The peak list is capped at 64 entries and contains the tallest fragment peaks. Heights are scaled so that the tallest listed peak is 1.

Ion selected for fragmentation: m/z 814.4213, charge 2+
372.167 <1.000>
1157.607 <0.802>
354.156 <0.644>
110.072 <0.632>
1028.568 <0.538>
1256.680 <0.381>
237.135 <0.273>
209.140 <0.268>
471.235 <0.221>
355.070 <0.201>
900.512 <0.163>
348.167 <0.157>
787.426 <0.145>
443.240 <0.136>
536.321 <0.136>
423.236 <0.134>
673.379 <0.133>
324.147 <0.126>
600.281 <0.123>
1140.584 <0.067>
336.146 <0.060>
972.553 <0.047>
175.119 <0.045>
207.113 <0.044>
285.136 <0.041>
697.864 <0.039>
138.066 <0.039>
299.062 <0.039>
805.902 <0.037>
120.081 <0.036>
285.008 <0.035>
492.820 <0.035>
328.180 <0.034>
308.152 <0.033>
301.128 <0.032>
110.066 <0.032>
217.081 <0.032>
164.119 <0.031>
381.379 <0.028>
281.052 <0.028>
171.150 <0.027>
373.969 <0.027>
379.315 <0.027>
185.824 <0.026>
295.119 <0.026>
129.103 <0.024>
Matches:
#1 SFHVEGALNHIFTR [99%]
Formula: C74H110N22O20; Calculated mass: 1626.8267 Da; Bond coverage: 9 of 13; Protein: Ferredoxin-fold anticodon-binding domain-containing protein 1 (FDXACB1, Q9BRP7); Order taken from the database: S1-H3, G6-A7, F12-T13
Fragment ions: 110.07 (imm(H)); 120.08 (imm(F)); 175.12 (y1); 207.11 (a2); 209.14 (int. HV-CO); 237.14 (int. HV); 285.14 (int. FH); 354.16 (b3-H2O); 372.17 (b3); 423.24 (y3); 443.24 (a4); 471.24 (b4); 536.32 (y4); 600.28 (b5); 673.38 (y5); 787.43 (y6); 805.90 (p-NH3 2+); 900.51 (y7); 1028.57 (y9); 1140.58 (y10-NH3); 1157.61 (y10); 1256.68 (y11)

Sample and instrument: Taxon: Homo sapiens. Proteins were cut into peptides with trypsin. Tandem mass spectra were obtained by HCD.